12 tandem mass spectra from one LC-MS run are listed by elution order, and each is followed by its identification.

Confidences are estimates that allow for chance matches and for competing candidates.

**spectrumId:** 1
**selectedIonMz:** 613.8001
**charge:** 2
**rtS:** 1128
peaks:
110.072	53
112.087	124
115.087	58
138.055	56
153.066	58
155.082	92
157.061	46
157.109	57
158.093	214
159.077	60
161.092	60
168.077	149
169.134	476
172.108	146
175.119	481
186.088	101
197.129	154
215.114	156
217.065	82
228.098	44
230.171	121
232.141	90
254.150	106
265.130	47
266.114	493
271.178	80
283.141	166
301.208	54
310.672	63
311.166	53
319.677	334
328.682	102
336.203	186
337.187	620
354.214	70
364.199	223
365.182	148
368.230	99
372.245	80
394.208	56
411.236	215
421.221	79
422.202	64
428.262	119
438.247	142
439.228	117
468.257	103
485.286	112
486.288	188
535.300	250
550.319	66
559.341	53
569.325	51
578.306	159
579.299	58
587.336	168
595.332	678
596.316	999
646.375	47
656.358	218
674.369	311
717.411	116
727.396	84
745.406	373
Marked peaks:
161.092 → y2
230.171 → whole tag
301.208 → b1
372.245 → b2
486.288 → b3
559.341 → a4
569.325 → b4-H2O
587.336 → b4
646.375 → a5
656.358 → b5-H2O
674.369 → b5
717.411 → a6
727.396 → b6-H2O
745.406 → b6
Top hit: [TMT6plex]-AANTSAM[Oxidation]SSAA (0.90)
Molecular formula: C45[13C]4H84N13[15N]O20S
Theoretical neutral mass: 1225.5812 Da
Precursor neutral mass: 1225.586 Da

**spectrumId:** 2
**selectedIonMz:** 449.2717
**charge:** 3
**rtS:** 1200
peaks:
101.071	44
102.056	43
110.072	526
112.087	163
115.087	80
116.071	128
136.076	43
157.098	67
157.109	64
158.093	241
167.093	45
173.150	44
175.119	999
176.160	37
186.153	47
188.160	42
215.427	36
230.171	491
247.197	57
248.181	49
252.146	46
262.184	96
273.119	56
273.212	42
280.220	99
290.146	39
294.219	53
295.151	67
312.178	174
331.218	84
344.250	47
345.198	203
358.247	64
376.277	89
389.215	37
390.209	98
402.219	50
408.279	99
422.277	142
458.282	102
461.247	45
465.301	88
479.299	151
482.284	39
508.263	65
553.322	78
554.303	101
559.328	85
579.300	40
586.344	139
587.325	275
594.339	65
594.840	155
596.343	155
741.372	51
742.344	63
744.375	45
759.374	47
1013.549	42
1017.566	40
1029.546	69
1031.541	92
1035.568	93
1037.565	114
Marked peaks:
101.071 → Q immonium
112.087 → R-NH3 immonium
157.109 → y1-H2O
158.093 → y1-NH3
175.119 → y1
230.171 → whole tag
273.119 → y2-NH3
290.146 → y2
294.219 → b1²⁺
358.247 → b2²⁺
389.215 → y3
422.277 → b3²⁺
479.299 → b4²⁺
586.344 → b6²⁺
741.372 → y6-H2O
742.344 → y6-NH3
759.374 → y6
Top hit: [TMT6plex]-K[TMT6plex]QQNVDR (0.99)
Molecular formula: C51[13C]8H102N16[15N]2O17
Theoretical neutral mass: 1344.7879 Da
Precursor neutral mass: 1344.793 Da

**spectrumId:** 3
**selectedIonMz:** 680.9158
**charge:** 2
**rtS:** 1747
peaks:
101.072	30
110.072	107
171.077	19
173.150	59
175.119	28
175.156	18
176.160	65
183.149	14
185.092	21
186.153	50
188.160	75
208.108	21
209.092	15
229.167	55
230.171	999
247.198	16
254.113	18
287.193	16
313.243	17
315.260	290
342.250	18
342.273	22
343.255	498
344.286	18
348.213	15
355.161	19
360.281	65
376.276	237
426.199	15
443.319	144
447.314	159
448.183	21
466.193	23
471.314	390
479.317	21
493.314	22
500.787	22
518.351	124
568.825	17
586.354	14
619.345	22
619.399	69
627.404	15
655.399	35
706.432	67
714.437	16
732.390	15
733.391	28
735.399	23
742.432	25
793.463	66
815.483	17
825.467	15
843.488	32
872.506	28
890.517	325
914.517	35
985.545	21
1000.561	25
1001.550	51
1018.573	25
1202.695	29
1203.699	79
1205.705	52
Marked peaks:
101.072 → Q immonium
185.092 → int PS
230.171 → whole tag
315.260 → a1
343.255 → b1
376.276 → y1
443.319 → a2
447.314 → y2
471.314 → b2
500.787 → y8-H2O²⁺
518.351 → y3
619.399 → y4
627.404 → a4
655.399 → b4
706.432 → y5
714.437 → a5
742.432 → b5
793.463 → y6
825.467 → b6-H2O
872.506 → y7-H2O
890.517 → y7
914.517 → b7
985.545 → b8
1000.561 → y8-H2O
1001.550 → y8-NH3
1018.573 → y8
Top hit: [TMT6plex]-LQPSSTAAK[TMT6plex] (0.99)
Molecular formula: C54[13C]8H107N13[15N]2O18
Theoretical neutral mass: 1359.8128 Da
Precursor neutral mass: 1359.817 Da

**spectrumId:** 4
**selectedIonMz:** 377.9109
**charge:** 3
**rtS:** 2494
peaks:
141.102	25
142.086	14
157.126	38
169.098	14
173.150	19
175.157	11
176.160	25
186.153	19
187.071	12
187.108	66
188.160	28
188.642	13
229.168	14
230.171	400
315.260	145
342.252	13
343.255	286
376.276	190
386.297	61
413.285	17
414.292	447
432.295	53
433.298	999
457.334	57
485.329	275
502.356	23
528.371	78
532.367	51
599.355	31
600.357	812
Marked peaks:
187.071 → int AD
188.642 → y1²⁺
230.171 → whole tag
315.260 → a1
343.255 → b1
376.276 → y1
386.297 → a2
414.292 → b2
433.298 → y2
457.334 → a3
485.329 → b3
532.367 → y3
600.357 → b4
Top hit: [TMT6plex]-LAADVGK[TMT6plex] (0.99)
Molecular formula: C45[13C]8H92N10[15N]2O14
Theoretical neutral mass: 1130.7065 Da
Precursor neutral mass: 1130.711 Da

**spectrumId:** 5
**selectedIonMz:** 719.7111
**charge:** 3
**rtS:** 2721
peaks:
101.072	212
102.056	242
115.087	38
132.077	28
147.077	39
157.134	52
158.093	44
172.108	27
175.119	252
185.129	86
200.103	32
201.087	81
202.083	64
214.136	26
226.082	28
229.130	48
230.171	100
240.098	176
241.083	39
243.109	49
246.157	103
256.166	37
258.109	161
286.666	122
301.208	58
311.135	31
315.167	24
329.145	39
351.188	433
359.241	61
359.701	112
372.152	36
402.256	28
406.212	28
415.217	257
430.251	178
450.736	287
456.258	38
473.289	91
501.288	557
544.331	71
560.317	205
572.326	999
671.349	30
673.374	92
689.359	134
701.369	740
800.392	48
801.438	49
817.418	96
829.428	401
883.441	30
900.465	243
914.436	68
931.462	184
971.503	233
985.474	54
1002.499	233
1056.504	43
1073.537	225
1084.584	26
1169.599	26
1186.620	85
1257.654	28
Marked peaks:
101.072 → Q immonium
102.056 → E immonium
157.134 → int AL-CO
158.093 → y1-NH3
172.108 → int QA-CO
175.119 → y1
185.129 → int AL
200.103 → int QA
201.087 → int EA
202.083 → int SN
229.130 → y2-NH3
230.171 → whole tag
240.098 → int EQ-H2O
243.109 → int NQ
246.157 → y2
256.166 → int AAL
258.109 → int EQ
301.208 → b1
311.135 → int AEQ-H2O
315.167 → int SNI
329.145 → int AEQ
359.241 → y3
372.152 → int NQE
402.256 → a2
430.251 → b2
456.258 → y4-NH3
473.289 → y4
501.288 → b3
544.331 → a4
560.317 → y5
572.326 → b4
671.349 → y6-H2O
673.374 → a5
689.359 → y6
701.369 → b5
800.392 → y7-NH3
801.438 → a6
817.418 → y7
829.428 → b6
883.441 → b7-NH3
900.465 → b7
914.436 → y8-NH3
931.462 → y8
971.503 → b8
985.474 → y9-NH3
1002.499 → y9
1056.504 → y10-NH3
1073.537 → y10
1084.584 → b9
1169.599 → y11-NH3
1186.620 → y11
1257.654 → y12
Top hit: [TMT6plex]-AEAAEQAALAANQESNIAR (0.99)
Molecular formula: C86[13C]4H150N27[15N]O33
Theoretical neutral mass: 2156.1025 Da
Precursor neutral mass: 2156.111 Da

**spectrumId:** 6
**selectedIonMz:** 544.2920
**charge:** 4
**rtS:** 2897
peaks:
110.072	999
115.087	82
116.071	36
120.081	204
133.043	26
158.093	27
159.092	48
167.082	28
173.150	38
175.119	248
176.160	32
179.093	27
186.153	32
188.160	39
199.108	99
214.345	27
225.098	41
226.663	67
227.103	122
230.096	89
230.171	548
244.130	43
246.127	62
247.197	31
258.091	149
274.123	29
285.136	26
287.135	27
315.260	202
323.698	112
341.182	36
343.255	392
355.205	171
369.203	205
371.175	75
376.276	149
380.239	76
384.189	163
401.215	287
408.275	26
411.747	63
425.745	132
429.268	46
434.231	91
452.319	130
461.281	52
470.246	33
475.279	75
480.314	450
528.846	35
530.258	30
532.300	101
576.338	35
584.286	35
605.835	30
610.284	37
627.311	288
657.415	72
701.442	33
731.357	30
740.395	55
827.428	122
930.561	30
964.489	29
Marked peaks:
110.072 → H immonium
120.081 → F immonium
133.043 → C(cam) immonium
158.093 → y1-NH3
175.119 → y1
199.108 → int PE-CO
225.098 → int HS
227.103 → int PE
230.096 → int PC[Carbamidomethyl]-CO
230.171 → whole tag
246.127 → int C[Carbamidomethyl]L-CO
258.091 → int PC[Carbamidomethyl]
274.123 → int C[Carbamidomethyl]L
285.136 → int FH
287.135 → y2-NH3
315.260 → a1
343.255 → b1
369.203 → b4²⁺
371.175 → int PC[Carbamidomethyl]L
384.189 → y3-NH3
401.215 → y3
425.745 → b5²⁺
452.319 → a2
470.246 → int PC[Carbamidomethyl]LV
475.279 → b6²⁺
480.314 → b2
530.258 → y4
532.300 → b7²⁺
584.286 → int PC[Carbamidomethyl]LVN
605.835 → b8²⁺
610.284 → y5-NH3
627.311 → y5
731.357 → int PC[Carbamidomethyl]LVNF
740.395 → y6
827.428 → y7
964.489 → y8
Top hit: [TMT6plex]-LHPC[Carbamidomethyl]LVNFHSLPEPER (0.99)
Molecular formula: C95[13C]4H153N26[15N]O26S
Theoretical neutral mass: 2173.1305 Da
Precursor neutral mass: 2173.139 Da

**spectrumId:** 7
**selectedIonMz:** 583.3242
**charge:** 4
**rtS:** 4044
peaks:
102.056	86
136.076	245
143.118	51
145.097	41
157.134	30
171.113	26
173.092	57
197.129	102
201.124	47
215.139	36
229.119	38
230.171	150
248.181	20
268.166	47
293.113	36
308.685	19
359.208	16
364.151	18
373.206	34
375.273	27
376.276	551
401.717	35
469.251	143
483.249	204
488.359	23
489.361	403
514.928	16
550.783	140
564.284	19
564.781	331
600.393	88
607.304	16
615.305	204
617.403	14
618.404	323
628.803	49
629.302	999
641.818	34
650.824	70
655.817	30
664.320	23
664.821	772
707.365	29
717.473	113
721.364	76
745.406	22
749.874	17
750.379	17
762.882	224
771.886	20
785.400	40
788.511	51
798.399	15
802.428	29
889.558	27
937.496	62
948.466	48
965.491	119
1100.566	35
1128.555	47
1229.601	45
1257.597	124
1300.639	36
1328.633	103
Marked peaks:
102.056 → E immonium
136.076 → Y immonium
143.118 → int AV-CO
145.097 → int TA-CO
171.113 → int AV
173.092 → int TA
197.129 → int IT-H2O
201.124 → int VE-CO
215.139 → int IT
229.119 → int VE
230.171 → whole tag
293.113 → int YE
308.685 → b3²⁺
364.151 → int YEA
373.206 → b4²⁺
376.276 → y1
401.717 → b5²⁺
483.249 → b6²⁺
489.361 → y2
564.781 → b7²⁺
600.393 → y3-H2O
618.404 → y3
629.302 → b8²⁺
655.817 → b9-H2O²⁺
664.821 → b9²⁺
717.473 → y4
721.364 → b10²⁺
745.406 → b4
762.882 → b11-H2O²⁺
771.886 → b11²⁺
785.400 → b5-NH3
788.511 → y5
798.399 → b12-H2O²⁺
802.428 → b5
889.558 → y6
937.496 → a6
948.466 → b6-NH3
965.491 → b6
1100.566 → a7
1128.555 → b7
1229.601 → a8
1257.597 → b8
1300.639 → a9
1328.633 → b9
Top hit: [TMT6plex]-RTEEGYYEAITAVELK[TMT6plex] (0.99)
Molecular formula: C99[13C]8H170N22[15N]2O33
Theoretical neutral mass: 2329.2571 Da
Precursor neutral mass: 2329.268 Da

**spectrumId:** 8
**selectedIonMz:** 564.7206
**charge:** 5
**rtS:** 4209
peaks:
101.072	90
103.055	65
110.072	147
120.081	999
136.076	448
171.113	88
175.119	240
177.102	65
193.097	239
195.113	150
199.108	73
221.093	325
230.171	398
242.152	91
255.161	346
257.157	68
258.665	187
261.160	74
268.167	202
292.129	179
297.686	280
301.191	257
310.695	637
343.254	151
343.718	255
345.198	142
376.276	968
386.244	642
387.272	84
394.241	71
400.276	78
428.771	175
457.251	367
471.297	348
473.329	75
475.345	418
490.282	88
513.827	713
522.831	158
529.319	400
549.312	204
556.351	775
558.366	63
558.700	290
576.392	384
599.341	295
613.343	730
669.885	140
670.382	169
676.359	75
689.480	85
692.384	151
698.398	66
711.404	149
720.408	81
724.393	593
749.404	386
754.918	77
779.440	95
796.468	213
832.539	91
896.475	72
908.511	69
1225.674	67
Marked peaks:
101.072 → Q immonium
230.171 → whole tag
345.198 → b1
376.276 → y1
457.251 → b6²⁺
475.345 → y2
549.312 → b8²⁺
576.392 → y3
613.343 → b9²⁺
669.885 → b10²⁺
670.382 → b10²⁺ iso1
689.480 → y4
711.404 → b11-H2O²⁺
720.408 → b11²⁺
754.918 → b12-H2O²⁺
896.475 → b6-NH3
1225.674 → b9
Top hit: [TMT6plex]-DIRPSDIAQITSTPTSSMLTVK[TMT6plex] (0.90)
Molecular formula: C116[13C]8H213N29[15N]2O40S
Theoretical neutral mass: 2818.5516 Da
Precursor neutral mass: 2818.567 Da

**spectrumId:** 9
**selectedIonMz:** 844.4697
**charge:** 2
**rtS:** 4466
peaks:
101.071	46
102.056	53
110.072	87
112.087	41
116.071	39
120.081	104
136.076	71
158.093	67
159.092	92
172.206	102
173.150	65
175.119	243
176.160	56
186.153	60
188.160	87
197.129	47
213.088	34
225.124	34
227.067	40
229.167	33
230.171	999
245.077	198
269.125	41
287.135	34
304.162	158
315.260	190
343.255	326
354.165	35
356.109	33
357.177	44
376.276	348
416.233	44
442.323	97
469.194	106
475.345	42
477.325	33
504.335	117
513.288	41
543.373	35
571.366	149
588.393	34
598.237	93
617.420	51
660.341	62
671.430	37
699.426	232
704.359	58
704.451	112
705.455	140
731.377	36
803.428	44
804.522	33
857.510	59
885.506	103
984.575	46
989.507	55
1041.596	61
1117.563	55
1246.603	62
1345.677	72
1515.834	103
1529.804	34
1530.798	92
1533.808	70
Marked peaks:
101.071 → Q immonium
102.056 → E immonium
112.087 → R-NH3 immonium
158.093 → y1-NH3
159.092 → W immonium
175.119 → y1
230.171 → whole tag
287.135 → y2-NH3
304.162 → y2
315.260 → a1
343.255 → b1
357.177 → int VEQ
442.323 → b2
543.373 → a3
571.366 → b3
671.430 → a4
699.426 → b4
704.359 → y6
803.428 → y7
857.510 → a5
885.506 → b5
984.575 → b6
989.507 → y8
1041.596 → b7
1117.563 → y9
1246.603 → y10
1345.677 → y11
Top hit: [TMT6plex]-LVEQWVGLTEER (0.99)
Molecular formula: C73[13C]4H123N18[15N]O23
Theoretical neutral mass: 1686.9144 Da
Precursor neutral mass: 1686.925 Da

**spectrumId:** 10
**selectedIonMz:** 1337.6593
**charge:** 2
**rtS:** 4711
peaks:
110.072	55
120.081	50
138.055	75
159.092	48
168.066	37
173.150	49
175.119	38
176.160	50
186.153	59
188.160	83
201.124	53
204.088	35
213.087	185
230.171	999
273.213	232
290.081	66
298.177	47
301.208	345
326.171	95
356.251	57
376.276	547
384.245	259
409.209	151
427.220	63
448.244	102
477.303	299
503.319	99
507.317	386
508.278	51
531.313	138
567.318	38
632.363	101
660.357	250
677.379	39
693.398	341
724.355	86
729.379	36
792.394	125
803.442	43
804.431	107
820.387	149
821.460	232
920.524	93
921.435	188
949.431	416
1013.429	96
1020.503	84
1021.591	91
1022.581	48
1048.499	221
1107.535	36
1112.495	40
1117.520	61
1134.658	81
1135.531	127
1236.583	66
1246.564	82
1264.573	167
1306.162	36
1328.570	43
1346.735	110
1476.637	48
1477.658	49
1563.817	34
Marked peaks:
120.081 → F immonium
159.092 → W immonium
230.171 → whole tag
273.213 → a1
301.208 → b1
326.171 → int PDI
376.276 → y1
384.245 → b2-CH4SO
427.220 → int PDIT
448.244 → b2
507.317 → y2
531.313 → b3-CH4SO
567.318 → a3
660.357 → b4-CH4SO
693.398 → y3
724.355 → b4
803.442 → y4-H2O
804.431 → y4-NH3
820.387 → b5-CH4SO
821.460 → y4
920.524 → y5
949.431 → b6-CH4SO
1013.429 → b6
1048.499 → b7-CH4SO
1112.495 → b7
1134.658 → y7
1135.531 → b8-CH4SO
1264.573 → b9-CH4SO
1328.570 → b9
1346.735 → y9
Top hit: [TMT6plex]-AM[Oxidation]FEC[Carbamidomethyl]EVSEPDITVQWMK[TMT6plex] (0.99)
Molecular formula: C112[13C]8H186N24[15N]2O36S3
Theoretical neutral mass: 2673.2894 Da
Precursor neutral mass: 2673.304 Da

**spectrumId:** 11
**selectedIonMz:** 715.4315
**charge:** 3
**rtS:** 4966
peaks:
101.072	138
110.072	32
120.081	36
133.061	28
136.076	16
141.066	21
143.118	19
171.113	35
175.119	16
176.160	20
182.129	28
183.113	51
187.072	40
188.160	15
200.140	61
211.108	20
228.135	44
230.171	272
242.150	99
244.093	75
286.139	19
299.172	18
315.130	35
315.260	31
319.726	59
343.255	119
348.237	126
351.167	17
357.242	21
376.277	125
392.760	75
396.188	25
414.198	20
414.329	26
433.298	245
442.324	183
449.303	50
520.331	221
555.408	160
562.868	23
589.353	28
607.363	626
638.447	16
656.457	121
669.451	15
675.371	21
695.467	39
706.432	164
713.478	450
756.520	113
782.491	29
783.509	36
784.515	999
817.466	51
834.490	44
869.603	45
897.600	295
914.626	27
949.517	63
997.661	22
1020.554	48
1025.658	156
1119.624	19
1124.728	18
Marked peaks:
101.072 → Q immonium
143.118 → int VA-CO
171.113 → int VA
187.072 → int AD
200.140 → int QV-CO
228.135 → int QV
230.171 → whole tag
242.150 → int IQ
244.093 → int DQ
286.139 → int VAD
299.172 → int QVA
315.130 → int ADQ
315.260 → a1
343.255 → b1
376.277 → y1
414.198 → int QVAD
414.329 → a2
433.298 → y2
442.324 → b2
520.331 → y3
555.408 → b3
589.353 → y4-H2O
607.363 → y4
638.447 → b4-H2O
656.457 → b4
695.467 → b5-H2O
706.432 → y5
713.478 → b5
756.520 → a6
784.515 → b6
817.466 → y6-NH3
834.490 → y6
869.603 → a7
897.600 → b7
949.517 → y7
997.661 → a8
1020.554 → y8
1025.658 → b8
1119.624 → y9
1124.728 → b9
Top hit: [TMT6plex]-LVLTGAIQVADQVSSGK[TMT6plex] (0.99)
Molecular formula: C89[13C]8H168N22[15N]2O29
Theoretical neutral mass: 2143.2618 Da
Precursor neutral mass: 2143.273 Da

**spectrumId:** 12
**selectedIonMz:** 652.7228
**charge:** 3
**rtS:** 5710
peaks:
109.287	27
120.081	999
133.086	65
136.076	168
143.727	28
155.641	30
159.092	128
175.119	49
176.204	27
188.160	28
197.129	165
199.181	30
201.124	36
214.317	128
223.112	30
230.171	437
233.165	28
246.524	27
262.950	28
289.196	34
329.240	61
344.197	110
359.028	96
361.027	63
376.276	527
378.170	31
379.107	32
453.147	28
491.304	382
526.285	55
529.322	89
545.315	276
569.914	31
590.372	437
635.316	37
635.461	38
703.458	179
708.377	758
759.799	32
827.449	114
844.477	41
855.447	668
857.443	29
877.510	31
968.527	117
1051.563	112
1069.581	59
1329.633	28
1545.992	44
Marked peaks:
120.081 → F immonium
136.076 → Y immonium
230.171 → whole tag
329.240 → b1
376.276 → y1
491.304 → y2
545.315 → b3
590.372 → y3
703.458 → y4
708.377 → b4
827.449 → a5
855.447 → b5
968.527 → b6
1051.563 → b7-H2O
1069.581 → b7
Top hit: [TMT6plex]-VSEYFLTALIVDK[TMT6plex] (0.99)
Molecular formula: C87[13C]8H152N16[15N]2O25
Theoretical neutral mass: 1955.1385 Da
Precursor neutral mass: 1955.147 Da

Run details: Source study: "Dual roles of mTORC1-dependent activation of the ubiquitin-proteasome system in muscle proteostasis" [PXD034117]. This sample is of Mus musculus origin. Gastrocnemius or tibialis anterior lysed in SDC, trypsin digested, TMT 10-plex labeled, high-pH fractionated into 12 fractions; nanoLC (EASY-nLC 1000, C18, 90 min gradient) on Q Exactive HF, HCD. Sample details: material: skeletal muscle. The sample was digested using trypsin. Mass spectrometer: Q Exactive HF.